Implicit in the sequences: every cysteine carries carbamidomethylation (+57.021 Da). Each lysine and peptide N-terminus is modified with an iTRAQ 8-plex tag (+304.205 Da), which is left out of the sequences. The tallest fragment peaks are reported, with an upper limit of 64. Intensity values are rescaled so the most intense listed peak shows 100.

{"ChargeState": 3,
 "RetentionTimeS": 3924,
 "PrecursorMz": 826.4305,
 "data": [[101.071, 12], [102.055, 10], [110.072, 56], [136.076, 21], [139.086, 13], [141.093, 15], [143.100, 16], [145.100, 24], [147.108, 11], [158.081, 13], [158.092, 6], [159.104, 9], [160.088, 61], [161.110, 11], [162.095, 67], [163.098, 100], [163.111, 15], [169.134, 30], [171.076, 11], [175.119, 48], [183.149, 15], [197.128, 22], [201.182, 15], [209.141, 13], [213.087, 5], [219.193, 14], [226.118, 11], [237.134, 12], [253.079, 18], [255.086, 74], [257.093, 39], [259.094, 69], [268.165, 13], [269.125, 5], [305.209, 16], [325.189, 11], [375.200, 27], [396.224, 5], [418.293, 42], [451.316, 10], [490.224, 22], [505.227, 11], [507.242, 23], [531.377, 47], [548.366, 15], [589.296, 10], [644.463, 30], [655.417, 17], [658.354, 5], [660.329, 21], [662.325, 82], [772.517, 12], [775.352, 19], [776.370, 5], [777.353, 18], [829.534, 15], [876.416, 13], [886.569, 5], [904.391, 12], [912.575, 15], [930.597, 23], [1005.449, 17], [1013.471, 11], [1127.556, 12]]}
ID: ILLQGTPVAQM(ox)TEDAVDAER, 80% / ILLQGTP(ox)VAQMTEDAVDAER, 20%
The doubt is over which residue is modified.
Peak annotations for the leading candidate: 101.071 [immonium Q], 102.055 [immonium E], 158.092 [y1-NH3+], 175.119 [y1+], 268.165 [internal PVA], 375.200 [y3+], 396.224 [internal PVAQ], 418.293 [b1+], 490.224 [y4+], 531.377 [b2+], 589.296 [y5+], 644.463 [b3+], 660.329 [y6+], 772.517 [b4+], 775.352 [y7+], 829.534 [b5+], 904.391 [y8+], 912.575 [b6-H2O+], 930.597 [b6+], 1005.449 [y9+]

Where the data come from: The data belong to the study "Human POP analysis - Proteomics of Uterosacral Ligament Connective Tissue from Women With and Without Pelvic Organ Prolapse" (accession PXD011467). The sample was taken from Homo sapiens. Recorded for this sample: material: uterosacral ligament connective tissue. Proteins were digested with trypsin. MS used: Q Exactive.